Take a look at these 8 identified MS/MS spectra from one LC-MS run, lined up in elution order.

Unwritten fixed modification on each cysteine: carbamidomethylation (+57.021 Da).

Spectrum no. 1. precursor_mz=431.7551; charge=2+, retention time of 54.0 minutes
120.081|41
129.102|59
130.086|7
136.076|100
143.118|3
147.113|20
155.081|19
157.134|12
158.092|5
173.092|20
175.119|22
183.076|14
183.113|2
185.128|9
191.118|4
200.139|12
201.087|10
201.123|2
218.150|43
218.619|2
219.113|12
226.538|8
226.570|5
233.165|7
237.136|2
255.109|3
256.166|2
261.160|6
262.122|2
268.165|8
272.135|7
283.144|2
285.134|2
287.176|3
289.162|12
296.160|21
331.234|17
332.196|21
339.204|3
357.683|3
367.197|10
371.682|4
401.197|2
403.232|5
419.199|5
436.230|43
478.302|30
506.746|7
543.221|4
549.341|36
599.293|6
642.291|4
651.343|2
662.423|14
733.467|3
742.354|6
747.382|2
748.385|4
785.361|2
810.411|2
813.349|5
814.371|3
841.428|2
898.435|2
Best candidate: EALAFIAK, near certain, 99%
Identified fragments:
120.081|41 [immonium F]
129.102|59 [y1-H2O]
130.086|7 [y1-NH3]
136.076|100 [?]
143.118|3 [?]
147.113|20 [y1]
155.081|19 [?]
157.134|12 [?]
158.092|5 [?]
173.092|20 [a2]
175.119|22 [?]
183.076|14 [b2-H2O]
183.113|2 [?]
185.128|9 [?]
191.118|4 [?]
200.139|12 [y2-H2O]
201.087|10 [b2]
201.123|2 [y2-NH3]
218.150|43 [y2]
218.619|2 [?]
219.113|12 [?]
226.538|8 [?]
226.570|5 [?]
233.165|7 [?]
237.136|2 [?]
255.109|3 [?]
256.166|2 [internal ALA]
261.160|6 [?]
262.122|2 [?]
268.165|8 [?]
272.135|7 [?]
283.144|2 [?]
285.134|2 [?]
287.176|3 [?]
289.162|12 [?]
296.160|21 [b3-H2O]
331.234|17 [y3]
332.196|21 [internal LAF]
339.204|3 [?]
357.683|3 [?]
367.197|10 [b4-H2O]
371.682|4 [?]
401.197|2 [?]
403.232|5 [internal ALAF]
419.199|5 [?]
436.230|43 [?]
478.302|30 [y4]
506.746|7 [?]
543.221|4 [?]
549.341|36 [y5]
599.293|6 [?]
642.291|4 [?]
651.343|2 [?]
662.423|14 [y6]
733.467|3 [y7]
742.354|6 [?]
747.382|2 [?]
748.385|4 [?]
785.361|2 [?]
810.411|2 [?]
813.349|5 [?]
814.371|3 [?]
841.428|2 [?]
898.435|2 [?]

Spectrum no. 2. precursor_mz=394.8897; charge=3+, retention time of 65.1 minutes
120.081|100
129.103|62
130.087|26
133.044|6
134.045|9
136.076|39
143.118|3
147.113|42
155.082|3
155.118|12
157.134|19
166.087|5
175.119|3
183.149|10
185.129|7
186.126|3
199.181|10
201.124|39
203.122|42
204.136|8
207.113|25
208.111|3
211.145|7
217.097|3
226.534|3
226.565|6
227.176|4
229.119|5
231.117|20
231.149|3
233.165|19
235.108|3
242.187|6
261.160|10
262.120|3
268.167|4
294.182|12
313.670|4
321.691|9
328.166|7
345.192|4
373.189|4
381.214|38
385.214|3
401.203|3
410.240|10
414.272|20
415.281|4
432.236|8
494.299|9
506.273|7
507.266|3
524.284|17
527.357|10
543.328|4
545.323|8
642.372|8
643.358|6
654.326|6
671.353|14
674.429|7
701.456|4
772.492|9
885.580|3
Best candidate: EGLKNFLSFK, very likely, 90%
Identified fragments:
120.081|100 [immonium F]
129.103|62 [y1-H2O]
130.087|26 [y1-NH3]
133.044|6 [?]
134.045|9 [?]
136.076|39 [?]
143.118|3 [?]
147.113|42 [y1]
155.082|3 [?]
155.118|12 [?]
157.134|19 [?]
166.087|5 [?]
175.119|3 [?]
183.149|10 [?]
185.129|7 [?]
186.126|3 [?]
199.181|10 [?]
201.124|39 [?]
203.122|42 [?]
204.136|8 [?]
207.113|25 [?]
208.111|3 [?]
211.145|7 [?]
217.097|3 [?]
226.534|3 [?]
226.565|6 [?]
227.176|4 [?]
229.119|5 [?]
231.117|20 [?]
231.149|3 [?]
233.165|19 [?]
235.108|3 [?]
242.187|6 [?]
261.160|10 [?]
262.120|3 [?]
268.167|4 [?]
294.182|12 [y2]
313.670|4 [?]
321.691|9 [?]
328.166|7 [?]
345.192|4 [?]
373.189|4 [?]
381.214|38 [y3]
385.214|3 [?]
401.203|3 [?]
410.240|10 [b4-H2O]
414.272|20 [?]
415.281|4 [?]
432.236|8 [?]
494.299|9 [y4]
506.273|7 [?]
507.266|3 [?]
524.284|17 [b5-H2O]
527.357|10 [?]
543.328|4 [?]
545.323|8 [?]
642.372|8 [?]
643.358|6 [?]
654.326|6 [?]
671.353|14 [b6-H2O]
674.429|7 [?]
701.456|4 [?]
772.492|9 [?]
885.580|3 [?]

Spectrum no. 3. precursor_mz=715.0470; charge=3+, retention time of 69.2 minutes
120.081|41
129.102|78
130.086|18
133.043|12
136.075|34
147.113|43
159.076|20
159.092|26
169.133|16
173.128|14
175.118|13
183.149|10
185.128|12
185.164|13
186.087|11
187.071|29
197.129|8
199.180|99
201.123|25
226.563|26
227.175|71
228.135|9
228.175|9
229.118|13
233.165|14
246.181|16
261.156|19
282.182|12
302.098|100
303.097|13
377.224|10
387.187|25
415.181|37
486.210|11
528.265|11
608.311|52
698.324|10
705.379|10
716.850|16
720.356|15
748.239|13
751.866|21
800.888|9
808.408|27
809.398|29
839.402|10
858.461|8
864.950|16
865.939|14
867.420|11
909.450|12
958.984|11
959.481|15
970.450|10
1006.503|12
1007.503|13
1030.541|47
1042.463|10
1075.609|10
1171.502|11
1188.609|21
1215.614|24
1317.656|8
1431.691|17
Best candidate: IIVSIWNEGTPIDKETAEK, near certain, 99%
Identified fragments:
120.081|41 [?]
129.102|78 [y1-H2O]
130.086|18 [y1-NH3]
133.043|12 [?]
136.075|34 [?]
147.113|43 [y1]
159.076|20 [?]
159.092|26 [immonium W]
169.133|16 [?]
173.128|14 [?]
175.118|13 [?]
183.149|10 [?]
185.128|12 [?]
185.164|13 [?]
186.087|11 [?]
187.071|29 [?]
197.129|8 [?]
199.180|99 [a2]
201.123|25 [?]
226.563|26 [?]
227.175|71 [b2]
228.135|9 [?]
228.175|9 [?]
229.118|13 [?]
233.165|14 [?]
246.181|16 [?]
261.156|19 [?]
282.182|12 [?]
302.098|100 [?]
303.097|13 [?]
377.224|10 [?]
387.187|25 [?]
415.181|37 [?]
486.210|11 [?]
528.265|11 [?]
608.311|52 [?]
698.324|10 [?]
705.379|10 [y6]
716.850|16 [?]
720.356|15 [?]
748.239|13 [?]
751.866|21 [?]
800.888|9 [?]
808.408|27 [?]
809.398|29 [y14^2]
839.402|10 [?]
858.461|8 [?]
864.950|16 [?]
865.939|14 [y15^2]
867.420|11 [?]
909.450|12 [y16^2]
958.984|11 [y17^2]
959.481|15 [y17^2 isotope]
970.450|10 [?]
1006.503|12 [?]
1007.503|13 [?]
1030.541|47 [y9]
1042.463|10 [?]
1075.609|10 [?]
1171.502|11 [?]
1188.609|21 [y11]
1215.614|24 [?]
1317.656|8 [y12]
1431.691|17 [y13]
Probable second peptide in the scan: DADIILATDPDADRNAVMVK/3 at m/z 715.03, with b2 at 187.071, y2 at 246.181, b3 at 302.098, y3 at 377.224, b4 at 415.181, b5 at 528.265, y11 at 1215.614

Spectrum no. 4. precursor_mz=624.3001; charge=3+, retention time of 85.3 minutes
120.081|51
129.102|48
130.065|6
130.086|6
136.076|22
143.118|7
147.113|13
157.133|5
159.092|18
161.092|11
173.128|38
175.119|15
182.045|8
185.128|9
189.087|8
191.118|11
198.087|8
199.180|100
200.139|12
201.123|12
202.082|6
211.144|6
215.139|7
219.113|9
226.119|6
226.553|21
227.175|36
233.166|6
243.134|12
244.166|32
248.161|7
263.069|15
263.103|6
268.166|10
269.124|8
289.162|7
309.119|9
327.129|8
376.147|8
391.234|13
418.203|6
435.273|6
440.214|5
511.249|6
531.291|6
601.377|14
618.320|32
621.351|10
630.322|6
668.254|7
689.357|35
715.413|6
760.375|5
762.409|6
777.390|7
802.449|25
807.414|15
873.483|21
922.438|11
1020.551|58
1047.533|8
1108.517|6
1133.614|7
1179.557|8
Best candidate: DM[Oxidation]IYELSSNLASLENR, near certain, 99%
Identified fragments:
120.081|51 [?]
129.102|48 [?]
130.065|6 [?]
130.086|6 [?]
136.076|22 [immonium Y]
143.118|7 [?]
147.113|13 [?]
157.133|5 [?]
159.092|18 [?]
161.092|11 [?]
173.128|38 [?]
175.119|15 [y1]
182.045|8 [?]
185.128|9 [?]
189.087|8 [?]
191.118|11 [?]
198.087|8 [?]
199.180|100 [?]
200.139|12 [?]
201.123|12 [?]
202.082|6 [?]
211.144|6 [?]
215.139|7 [?]
219.113|9 [?]
226.119|6 [?]
226.553|21 [?]
227.175|36 [?]
233.166|6 [?]
243.134|12 [?]
244.166|32 [?]
248.161|7 [?]
263.069|15 [b2]
263.103|6 [?]
268.166|10 [?]
269.124|8 [?]
289.162|7 [y2]
309.119|9 [?]
327.129|8 [?]
376.147|8 [?]
391.234|13 [?]
418.203|6 [y3]
435.273|6 [?]
440.214|5 [?]
511.249|6 [?]
531.291|6 [y4]
601.377|14 [?]
618.320|32 [y5]
621.351|10 [?]
630.322|6 [?]
668.254|7 [b5]
689.357|35 [y6]
715.413|6 [?]
760.375|5 [?]
762.409|6 [?]
777.390|7 [?]
802.449|25 [y7]
807.414|15 [?]
873.483|21 [?]
922.438|11 [?]
1020.551|58 [?]
1047.533|8 [?]
1108.517|6 [?]
1133.614|7 [?]
1179.557|8 [?]
Probable second peptide in the scan: LIFASNPLFPK/2 at m/z 623.86, with y1 at 147.113, b2 at 227.175, y2 at 244.166, y3 at 391.234, y6 at 715.413, y8 at 873.483, y9 at 1020.551

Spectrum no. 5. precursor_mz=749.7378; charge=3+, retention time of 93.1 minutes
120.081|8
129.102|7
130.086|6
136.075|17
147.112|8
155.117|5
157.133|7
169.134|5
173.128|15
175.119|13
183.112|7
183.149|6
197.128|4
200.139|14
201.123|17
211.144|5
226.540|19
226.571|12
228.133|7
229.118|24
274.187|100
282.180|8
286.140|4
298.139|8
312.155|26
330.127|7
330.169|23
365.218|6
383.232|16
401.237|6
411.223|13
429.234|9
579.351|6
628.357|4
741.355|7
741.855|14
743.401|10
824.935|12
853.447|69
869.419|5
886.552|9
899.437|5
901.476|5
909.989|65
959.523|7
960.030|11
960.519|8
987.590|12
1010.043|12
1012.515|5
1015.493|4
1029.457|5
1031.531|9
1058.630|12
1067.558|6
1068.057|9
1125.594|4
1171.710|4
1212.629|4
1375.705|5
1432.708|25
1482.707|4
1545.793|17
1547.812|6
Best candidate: LDTVIGYTEILLNGERADVR, near certain, 99%
Identified fragments:
120.081|8 [?]
129.102|7 [?]
130.086|6 [?]
136.075|17 [immonium Y]
147.112|8 [?]
155.117|5 [?]
157.133|7 [?]
169.134|5 [?]
173.128|15 [?]
175.119|13 [y1]
183.112|7 [?]
183.149|6 [?]
197.128|4 [?]
200.139|14 [internal LN-CO]
201.123|17 [a2]
211.144|5 [?]
226.540|19 [?]
226.571|12 [?]
228.133|7 [internal LN]
229.118|24 [b2]
274.187|100 [y2]
282.180|8 [?]
286.140|4 [internal ADV]
298.139|8 [?]
312.155|26 [b3-H2O]
330.127|7 [?]
330.169|23 [b3]
365.218|6 [?]
383.232|16 [?]
401.237|6 [a4]
411.223|13 [b4-H2O]
429.234|9 [b4]
579.351|6 [?]
628.357|4 [y11^2]
741.355|7 [?]
741.855|14 [?]
743.401|10 [y13^2]
824.935|12 [y14^2]
853.447|69 [y15^2]
869.419|5 [?]
886.552|9 [?]
899.437|5 [y8-NH3]
901.476|5 [y16-NH3^2]
909.989|65 [y16^2]
959.523|7 [y17^2]
960.030|11 [y17^2 isotope]
960.519|8 [?]
987.590|12 [?]
1010.043|12 [y18^2]
1012.515|5 [y9-NH3]
1015.493|4 [?]
1029.457|5 [?]
1031.531|9 [?]
1058.630|12 [?]
1067.558|6 [y19^2]
1068.057|9 [y19^2 isotope]
1125.594|4 [y10-NH3]
1171.710|4 [?]
1212.629|4 [?]
1375.705|5 [?]
1432.708|25 [?]
1482.707|4 [?]
1545.793|17 [?]
1547.812|6 [?]

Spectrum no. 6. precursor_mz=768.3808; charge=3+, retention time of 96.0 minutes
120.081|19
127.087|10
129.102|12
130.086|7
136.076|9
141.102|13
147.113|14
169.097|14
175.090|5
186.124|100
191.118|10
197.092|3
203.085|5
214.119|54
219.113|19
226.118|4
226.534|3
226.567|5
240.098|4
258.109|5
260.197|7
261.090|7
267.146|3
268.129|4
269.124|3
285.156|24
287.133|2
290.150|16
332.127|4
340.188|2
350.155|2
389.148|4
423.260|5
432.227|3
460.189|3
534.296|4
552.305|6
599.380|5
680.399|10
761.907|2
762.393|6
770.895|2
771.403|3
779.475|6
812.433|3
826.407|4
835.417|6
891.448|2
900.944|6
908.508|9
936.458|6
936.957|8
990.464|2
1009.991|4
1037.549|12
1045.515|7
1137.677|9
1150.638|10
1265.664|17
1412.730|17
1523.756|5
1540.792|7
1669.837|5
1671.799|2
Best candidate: NVAFAMEQFDLEEVKEYIK, near certain, 99%
Identified fragments:
120.081|19 [immonium F]
127.087|10 [?]
129.102|12 [y1-H2O]
130.086|7 [y1-NH3]
136.076|9 [immonium Y]
141.102|13 [?]
147.113|14 [y1]
169.097|14 [?]
175.090|5 [internal AM-CO]
186.124|100 [a2]
191.118|10 [internal AF-CO]
197.092|3 [b2-NH3]
203.085|5 [internal AM]
214.119|54 [b2]
219.113|19 [internal AF]
226.118|4 [?]
226.534|3 [?]
226.567|5 [?]
240.098|4 [internal EQ-H2O]
258.109|5 [internal EQ]
260.197|7 [y2]
261.090|7 [internal ME]
267.146|3 [b3-H2O]
268.129|4 [b3-NH3]
269.124|3 [?]
285.156|24 [b3]
287.133|2 [?]
290.150|16 [internal AFA]
332.127|4 [internal AME]
340.188|2 [?]
350.155|2 [internal FAM]
389.148|4 [internal MEQ]
423.260|5 [y3]
432.227|3 [b4]
460.189|3 [internal AMEQ]
534.296|4 [y4-H2O]
552.305|6 [y4]
599.380|5 [?]
680.399|10 [y5]
761.907|2 [?]
762.393|6 [y12-NH3^2]
770.895|2 [y12^2]
771.403|3 [y12^2 isotope]
779.475|6 [y6]
812.433|3 [?]
826.407|4 [y13-H2O^2]
835.417|6 [y13^2]
891.448|2 [?]
900.944|6 [y14^2]
908.508|9 [y7]
936.458|6 [y15^2]
936.957|8 [y15^2 isotope]
990.464|2 [?]
1009.991|4 [y16^2]
1037.549|12 [y8]
1045.515|7 [y17^2]
1137.677|9 [?]
1150.638|10 [y9]
1265.664|17 [y10]
1412.730|17 [y11]
1523.756|5 [y12-NH3]
1540.792|7 [y12]
1669.837|5 [y13]
1671.799|2 [?]

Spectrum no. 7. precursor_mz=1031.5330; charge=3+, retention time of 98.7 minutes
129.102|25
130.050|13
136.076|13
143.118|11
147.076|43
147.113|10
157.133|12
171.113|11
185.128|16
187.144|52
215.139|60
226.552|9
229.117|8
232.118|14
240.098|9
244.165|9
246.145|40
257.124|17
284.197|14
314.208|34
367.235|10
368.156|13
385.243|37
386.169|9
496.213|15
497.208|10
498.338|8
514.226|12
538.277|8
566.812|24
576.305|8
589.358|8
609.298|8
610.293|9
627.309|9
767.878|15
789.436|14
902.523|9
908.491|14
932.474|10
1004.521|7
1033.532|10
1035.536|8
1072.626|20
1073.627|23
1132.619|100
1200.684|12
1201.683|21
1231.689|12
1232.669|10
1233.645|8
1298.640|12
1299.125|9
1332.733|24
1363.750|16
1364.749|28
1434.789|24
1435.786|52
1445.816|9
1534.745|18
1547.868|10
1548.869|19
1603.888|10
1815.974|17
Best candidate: TLVAIMENYQNPDGTITVPEVLRPYMK, near certain, 99%
Identified fragments:
129.102|25 [y1-H2O]
130.050|13 [?]
136.076|13 [immonium Y]
143.118|11 [?]
147.076|43 [?]
147.113|10 [y1]
157.133|12 [?]
171.113|11 [?]
185.128|16 [?]
187.144|52 [a2]
215.139|60 [b2]
226.552|9 [?]
229.117|8 [?]
232.118|14 [?]
240.098|9 [?]
244.165|9 [?]
246.145|40 [?]
257.124|17 [?]
284.197|14 [internal LVA]
314.208|34 [b3]
367.235|10 [b4-H2O]
368.156|13 [?]
385.243|37 [b4]
386.169|9 [?]
496.213|15 [?]
497.208|10 [?]
498.338|8 [?]
514.226|12 [?]
538.277|8 [y4]
566.812|24 [y9^2]
576.305|8 [?]
589.358|8 [?]
609.298|8 [?]
610.293|9 [?]
627.309|9 [?]
767.878|15 [?]
789.436|14 [?]
902.523|9 [?]
908.491|14 [y16^2]
932.474|10 [?]
1004.521|7 [?]
1033.532|10 [?]
1035.536|8 [?]
1072.626|20 [?]
1073.627|23 [?]
1132.619|100 [y9]
1200.684|12 [?]
1201.683|21 [?]
1231.689|12 [y10]
1232.669|10 [?]
1233.645|8 [?]
1298.640|12 [?]
1299.125|9 [?]
1332.733|24 [y11]
1363.750|16 [?]
1364.749|28 [?]
1434.789|24 [?]
1435.786|52 [?]
1445.816|9 [y12]
1534.745|18 [?]
1547.868|10 [?]
1548.869|19 [?]
1603.888|10 [y14]
1815.974|17 [y16]

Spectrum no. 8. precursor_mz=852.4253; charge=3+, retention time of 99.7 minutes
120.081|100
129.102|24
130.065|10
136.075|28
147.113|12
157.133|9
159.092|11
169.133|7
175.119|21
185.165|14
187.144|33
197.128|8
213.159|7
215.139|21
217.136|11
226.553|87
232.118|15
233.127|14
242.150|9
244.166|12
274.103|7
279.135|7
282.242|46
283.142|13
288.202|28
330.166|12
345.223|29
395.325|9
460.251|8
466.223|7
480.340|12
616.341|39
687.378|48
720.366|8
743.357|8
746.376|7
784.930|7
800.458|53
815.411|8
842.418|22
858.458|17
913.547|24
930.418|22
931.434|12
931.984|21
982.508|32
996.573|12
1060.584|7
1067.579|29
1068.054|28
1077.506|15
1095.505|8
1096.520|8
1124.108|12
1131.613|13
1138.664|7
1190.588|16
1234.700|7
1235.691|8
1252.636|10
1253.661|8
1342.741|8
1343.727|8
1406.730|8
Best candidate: TIDATCNPYLGFAAM[Oxidation]ILAGVDGIR, near certain, 99%
Identified fragments:
120.081|100 [immonium F]
129.102|24 [?]
130.065|10 [?]
136.075|28 [immonium Y]
147.113|12 [?]
157.133|9 [?]
159.092|11 [?]
169.133|7 [?]
175.119|21 [y1]
185.165|14 [?]
187.144|33 [a2]
197.128|8 [b2-H2O]
213.159|7 [?]
215.139|21 [b2]
217.136|11 [?]
226.553|87 [?]
232.118|15 [?]
233.127|14 [?]
242.150|9 [internal LAG]
244.166|12 [?]
274.103|7 [?]
279.135|7 [?]
282.242|46 [?]
283.142|13 [?]
288.202|28 [y2]
330.166|12 [b3]
345.223|29 [y3]
395.325|9 [?]
460.251|8 [y4]
466.223|7 [?]
480.340|12 [?]
616.341|39 [y6]
687.378|48 [y7]
720.366|8 [?]
743.357|8 [?]
746.376|7 [?]
784.930|7 [?]
800.458|53 [y8]
815.411|8 [?]
842.418|22 [?]
858.458|17 [?]
913.547|24 [y9]
930.418|22 [?]
931.434|12 [?]
931.984|21 [?]
982.508|32 [?]
996.573|12 [?]
1060.584|7 [y10]
1067.579|29 [?]
1068.054|28 [?]
1077.506|15 [?]
1095.505|8 [?]
1096.520|8 [?]
1124.108|12 [?]
1131.613|13 [y11]
1138.664|7 [y12-CH4SO]
1190.588|16 [?]
1234.700|7 [?]
1235.691|8 [?]
1252.636|10 [?]
1253.661|8 [?]
1342.741|8 [y14-CH4SO]
1343.727|8 [?]
1406.730|8 [y14]

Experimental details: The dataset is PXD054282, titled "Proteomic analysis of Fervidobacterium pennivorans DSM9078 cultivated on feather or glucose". The sample was taken from Fervidobacterium pennivorans DSM 9078. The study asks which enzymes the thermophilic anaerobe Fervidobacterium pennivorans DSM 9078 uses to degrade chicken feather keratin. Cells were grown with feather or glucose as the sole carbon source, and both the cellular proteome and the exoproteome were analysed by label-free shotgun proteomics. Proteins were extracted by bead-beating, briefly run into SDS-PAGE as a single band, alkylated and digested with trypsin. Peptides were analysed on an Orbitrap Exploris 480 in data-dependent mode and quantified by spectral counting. Sample conditions: strain: DSM 9078; genome: CP003260. Proteolytic enzyme: trypsin. Measurements were performed with Orbitrap Exploris 480 as the instrument.